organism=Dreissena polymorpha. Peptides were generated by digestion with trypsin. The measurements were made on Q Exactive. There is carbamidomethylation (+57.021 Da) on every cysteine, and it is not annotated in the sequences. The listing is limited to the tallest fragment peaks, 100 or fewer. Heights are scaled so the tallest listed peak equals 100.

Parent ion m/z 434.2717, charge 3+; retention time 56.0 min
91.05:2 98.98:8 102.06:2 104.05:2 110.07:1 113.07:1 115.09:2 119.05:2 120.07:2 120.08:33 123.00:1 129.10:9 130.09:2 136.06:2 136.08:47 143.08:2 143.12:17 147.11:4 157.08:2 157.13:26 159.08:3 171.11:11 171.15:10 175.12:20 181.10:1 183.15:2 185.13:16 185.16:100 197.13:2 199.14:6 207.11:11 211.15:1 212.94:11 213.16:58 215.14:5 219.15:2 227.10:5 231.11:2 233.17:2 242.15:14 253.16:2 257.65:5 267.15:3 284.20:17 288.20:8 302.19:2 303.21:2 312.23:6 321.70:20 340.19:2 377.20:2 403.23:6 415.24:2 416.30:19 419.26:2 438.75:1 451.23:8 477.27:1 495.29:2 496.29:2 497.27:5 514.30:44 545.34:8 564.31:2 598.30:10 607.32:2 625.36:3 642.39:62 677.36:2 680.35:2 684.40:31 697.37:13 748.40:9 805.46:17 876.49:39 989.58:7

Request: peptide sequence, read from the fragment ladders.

The precursor appears at m/z 434.2717 with charge 3+; its neutral mass is 1299.793 Da.

y series | from C-terminus | start H2O + H+ (19.018):
y1 147.11: +128.09 = K
y2 303.21: +156.10 = R
y3 416.30: +113.09 = L/I
y4 545.34: +129.04 = E
y5 642.39: +97.05 = P
y6 805.46: +163.07 = Y
y7 876.49: +71.03 = A
y8 989.58: +113.09 = L/I
Remainder from the last y ion to MH+: 311.22 = a gap, left open

b series from the N-terminal end, starting value H+ (1.007):
b2 213.16: +212.15 = a gap (could be L/I + V, in either order)
b3 312.23: +99.07 = V

So far the sequence reads [gap 212.15]VLAYPELRK, with masses in place of the unread parts. I and L are not distinguished.

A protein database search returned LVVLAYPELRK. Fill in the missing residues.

212.15 = LV (calculated 212.152)
Peptide mass: 1299.791 Da (calculated).

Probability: 99%
Labelled peaks: immonium E = 102.06, y1-H2O+ = 129.10, y1-NH3+ = 130.09, immonium Y = 136.08, y1+ = 147.11, int(LA-CO) = 157.13, int(VV-CO) = 171.15, int(LA) = 185.13, a2+ = 185.16, int(VV) = 199.14, b2+ = 213.16, int(PE) = 227.10, int(VLA) = 284.20, y2+ = 303.21, b3+ = 312.23, y5++ = 321.70, int(PEL) = 340.19, y6++ = 403.23, y3+ = 416.30, y7++ = 438.75, y8++ = 495.29, int(PELR) = 496.29, y4+ = 545.34, y5+ = 642.39, y6+ = 805.46, y7+ = 876.49, y8+ = 989.58